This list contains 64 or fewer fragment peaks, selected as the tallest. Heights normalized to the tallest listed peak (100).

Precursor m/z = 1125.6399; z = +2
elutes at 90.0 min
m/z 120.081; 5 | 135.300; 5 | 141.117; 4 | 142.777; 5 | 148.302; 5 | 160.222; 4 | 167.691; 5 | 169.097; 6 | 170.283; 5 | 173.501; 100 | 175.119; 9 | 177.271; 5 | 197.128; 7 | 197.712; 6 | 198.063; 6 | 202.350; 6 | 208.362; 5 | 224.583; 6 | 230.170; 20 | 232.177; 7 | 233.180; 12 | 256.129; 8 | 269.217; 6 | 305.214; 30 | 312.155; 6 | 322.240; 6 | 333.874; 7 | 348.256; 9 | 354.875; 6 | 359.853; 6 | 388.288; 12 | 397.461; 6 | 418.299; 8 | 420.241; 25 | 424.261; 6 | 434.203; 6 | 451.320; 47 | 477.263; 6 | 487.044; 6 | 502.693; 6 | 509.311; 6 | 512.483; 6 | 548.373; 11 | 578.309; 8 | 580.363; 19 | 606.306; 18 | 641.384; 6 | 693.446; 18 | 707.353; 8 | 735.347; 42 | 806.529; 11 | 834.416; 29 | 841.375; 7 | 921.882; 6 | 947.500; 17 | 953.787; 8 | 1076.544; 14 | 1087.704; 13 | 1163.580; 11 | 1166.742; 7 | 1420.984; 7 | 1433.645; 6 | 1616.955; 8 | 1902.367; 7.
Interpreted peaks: 256.129: SPA internal | 305.214: cleaved tag | 420.241: b1 | 451.320: y1 | 477.263: b2 | 578.309: a3 | 580.363: y2 | 606.306: b3 | 693.446: y3 | 707.353: a4 | 735.347: b4 | 806.529: y4 | 834.416: b5 | 947.500: b6 | 1076.544: b7 | 1087.704: y7 | 1163.580: b8
Peptide: (+304.21)-DGEEVLESPALLLEK(+304.21)
Confidence: 99%
Calculated mass: 2249.2652 Da
Mass error: +0.0 ppm
Share of listed intensity explained: 44%
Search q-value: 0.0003
Residues the ladder does not order: P9-L11

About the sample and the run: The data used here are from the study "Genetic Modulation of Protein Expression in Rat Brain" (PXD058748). This one is from Rattus norvegicus. Sample details: material: whole brain. The digest was prepared with trypsin. Recorded with HCD fragmentation (instrument: Orbitrap Fusion).